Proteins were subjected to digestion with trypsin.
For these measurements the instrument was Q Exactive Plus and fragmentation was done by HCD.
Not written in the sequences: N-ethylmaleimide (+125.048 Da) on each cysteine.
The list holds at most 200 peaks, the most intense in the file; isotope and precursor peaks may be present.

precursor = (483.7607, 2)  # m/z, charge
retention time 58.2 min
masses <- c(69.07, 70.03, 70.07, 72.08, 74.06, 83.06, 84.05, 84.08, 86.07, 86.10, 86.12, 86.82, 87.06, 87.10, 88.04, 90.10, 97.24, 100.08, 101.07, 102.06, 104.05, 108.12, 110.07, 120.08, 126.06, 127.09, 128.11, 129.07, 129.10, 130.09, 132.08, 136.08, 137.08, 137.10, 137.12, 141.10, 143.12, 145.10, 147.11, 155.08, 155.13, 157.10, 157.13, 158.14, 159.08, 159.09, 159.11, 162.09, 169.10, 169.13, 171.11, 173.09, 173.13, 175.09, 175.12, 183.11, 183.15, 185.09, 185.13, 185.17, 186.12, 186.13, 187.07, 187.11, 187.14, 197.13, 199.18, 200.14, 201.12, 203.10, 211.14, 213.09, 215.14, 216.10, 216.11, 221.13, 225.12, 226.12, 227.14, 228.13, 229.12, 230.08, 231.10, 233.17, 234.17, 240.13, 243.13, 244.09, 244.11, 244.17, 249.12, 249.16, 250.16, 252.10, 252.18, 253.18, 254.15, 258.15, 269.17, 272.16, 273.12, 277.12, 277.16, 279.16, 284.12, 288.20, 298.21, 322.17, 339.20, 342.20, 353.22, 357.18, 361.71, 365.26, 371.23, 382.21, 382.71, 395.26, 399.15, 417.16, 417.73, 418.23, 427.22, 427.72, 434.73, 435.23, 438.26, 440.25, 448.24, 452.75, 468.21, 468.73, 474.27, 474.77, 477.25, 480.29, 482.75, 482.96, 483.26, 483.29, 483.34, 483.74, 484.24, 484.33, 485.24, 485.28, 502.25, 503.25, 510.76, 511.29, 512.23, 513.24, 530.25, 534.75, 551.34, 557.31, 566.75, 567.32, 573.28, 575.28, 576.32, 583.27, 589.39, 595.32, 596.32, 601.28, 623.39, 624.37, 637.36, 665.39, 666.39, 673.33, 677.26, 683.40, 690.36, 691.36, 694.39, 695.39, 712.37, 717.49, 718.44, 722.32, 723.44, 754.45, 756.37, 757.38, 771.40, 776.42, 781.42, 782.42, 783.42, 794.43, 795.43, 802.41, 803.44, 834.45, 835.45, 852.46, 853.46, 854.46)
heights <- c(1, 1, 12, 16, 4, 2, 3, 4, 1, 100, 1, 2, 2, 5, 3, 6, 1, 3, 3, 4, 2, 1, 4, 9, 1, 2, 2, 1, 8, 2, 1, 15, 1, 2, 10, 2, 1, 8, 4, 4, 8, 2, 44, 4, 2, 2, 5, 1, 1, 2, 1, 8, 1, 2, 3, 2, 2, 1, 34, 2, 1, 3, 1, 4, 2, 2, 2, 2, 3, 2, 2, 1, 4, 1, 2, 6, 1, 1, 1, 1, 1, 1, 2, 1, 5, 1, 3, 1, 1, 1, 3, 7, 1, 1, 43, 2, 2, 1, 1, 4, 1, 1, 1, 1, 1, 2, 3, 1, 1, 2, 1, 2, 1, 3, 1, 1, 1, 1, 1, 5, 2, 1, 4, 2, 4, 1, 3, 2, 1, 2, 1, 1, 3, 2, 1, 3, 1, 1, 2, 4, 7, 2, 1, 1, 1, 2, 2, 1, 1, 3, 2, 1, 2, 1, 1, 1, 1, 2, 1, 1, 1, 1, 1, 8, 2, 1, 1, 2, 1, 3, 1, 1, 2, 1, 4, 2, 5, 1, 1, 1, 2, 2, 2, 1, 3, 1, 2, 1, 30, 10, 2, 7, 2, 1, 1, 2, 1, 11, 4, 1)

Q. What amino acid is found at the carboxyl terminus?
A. Lysine, K.

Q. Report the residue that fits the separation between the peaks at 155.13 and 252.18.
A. It works out to 97.05, which fits proline (P) (residue mass 97.05).

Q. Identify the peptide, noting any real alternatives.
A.
1. ATENLWPK(+8.01) (confident, 98%)

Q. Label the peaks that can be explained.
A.
mz,ion
70.07,imm P
74.06,imm T
84.05,imm E-H2O
86.10,imm L/I
87.06,imm N
102.06,imm E
137.12,y1-H2O
145.10,a2
155.08,b2-H2O
155.13,y1
159.09,imm W
173.09,b2
234.17,y2-H2O
252.18,y2
253.18,y2 13C
284.12,b3-H2O
357.18,int(ENL)
399.15,b4-NH3
438.26,y3
448.24,y7^2
512.23,b5-NH3
513.24,b5-NH3 13C
551.34,y4
665.39,y5
666.39,y5 13C
776.42,y6-H2O
794.43,y6
795.43,y6 13C

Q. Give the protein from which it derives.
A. Endoplasmic reticulum lectin 1 (Dmel\CG6766, Q9VKC7), residues 284 to 291; number of other genes with the same peptide: 1.